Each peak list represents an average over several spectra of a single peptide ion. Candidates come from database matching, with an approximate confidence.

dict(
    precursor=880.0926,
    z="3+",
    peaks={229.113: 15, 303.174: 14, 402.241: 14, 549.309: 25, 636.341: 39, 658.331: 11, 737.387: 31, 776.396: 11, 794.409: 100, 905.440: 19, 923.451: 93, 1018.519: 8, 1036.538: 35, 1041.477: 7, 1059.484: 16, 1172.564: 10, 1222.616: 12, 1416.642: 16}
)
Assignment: VELGTGTTDANIDEWLEGTSFVQR
Reliability: 99%
Close rivals: none found
Elemental formula: C114H176N30O42; Theoretical neutral mass: 2637.2558 Da; Cleavages seen: 14 of 23; Order taken from the database: V1-E2, L3-G6, T8-N11, D13-E14, Q23-R24
Fragment ions: b2 229.113, y2 303.174, y3 402.241, y4 549.309, y5 636.341, b7 658.331, y6 737.387, y7-H2O 776.396, y7 794.409, y8-H2O 905.440, y8 923.451, y9-H2O 1018.519, y9 1036.538, y18++ 1041.477, b11 1059.484, b12 1172.564, y10 1222.616, b14 1416.642

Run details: Species sampled: Zea mays. Fragmentation technique: CID.